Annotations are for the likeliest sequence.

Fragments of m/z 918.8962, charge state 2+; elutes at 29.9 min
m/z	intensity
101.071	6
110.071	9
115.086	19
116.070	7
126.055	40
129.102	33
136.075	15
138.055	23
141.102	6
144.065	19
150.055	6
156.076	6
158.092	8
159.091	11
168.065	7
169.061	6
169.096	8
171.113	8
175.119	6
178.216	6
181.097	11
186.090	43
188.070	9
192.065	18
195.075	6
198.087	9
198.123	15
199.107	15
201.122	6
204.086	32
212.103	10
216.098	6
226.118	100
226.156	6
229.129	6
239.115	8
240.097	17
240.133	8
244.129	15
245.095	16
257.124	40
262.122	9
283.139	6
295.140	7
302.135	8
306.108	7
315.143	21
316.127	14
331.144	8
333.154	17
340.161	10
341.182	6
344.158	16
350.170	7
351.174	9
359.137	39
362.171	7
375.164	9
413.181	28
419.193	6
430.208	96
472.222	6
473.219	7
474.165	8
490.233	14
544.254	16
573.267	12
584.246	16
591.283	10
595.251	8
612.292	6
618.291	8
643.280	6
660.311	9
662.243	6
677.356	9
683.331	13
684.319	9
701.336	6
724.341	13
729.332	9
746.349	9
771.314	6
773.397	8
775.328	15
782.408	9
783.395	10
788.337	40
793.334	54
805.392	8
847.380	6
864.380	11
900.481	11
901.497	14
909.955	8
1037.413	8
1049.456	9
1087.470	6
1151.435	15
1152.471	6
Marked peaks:
mz,ion
333.154,y2
430.208,y3
544.254,y4
788.337,y6
186.090,b2
257.124,b3
618.291,b6
746.349,b8
847.380,b9
1049.456,b11
315.143,y2-H2O
316.127,y2-NH3
413.181,y3-NH3
724.341,y6-CH4SO
771.314,y6-NH3
169.061,b2-NH3
239.115,b3-H2O
240.097,b3-NH3
729.332,b8-NH3
158.092,a2
229.129,a3
240.133,int. AAP
340.161,int. NPQ
341.182,int. AAPT
344.158,int. PTY-H2O
359.137,int. PM[+15.9949]N
362.171,int. PTY
419.193,int. PTYG
474.165,int. DPM[+15.9949]N
490.233,int. PTYGA
584.246,int. PM[+15.9949]NPQ
101.071,imm(Q)
136.075,imm(Y)
159.091,imm(W)
First choice: NAAPTYGATSDPM[+15.9949]NPQW
Certainty: 0.98
Molecular formula: C79H113N21O28S; Precursor mass error: -0.3 ppm; Bond coverage: 9 of 16; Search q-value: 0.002; Protein's organism: Diaphorina citri

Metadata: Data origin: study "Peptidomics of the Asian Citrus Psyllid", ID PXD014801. Species: Diaphorina citri. The spectra come from peptides that were not subjected to protease digestion. Instrument | Orbitrap Fusion Lumos.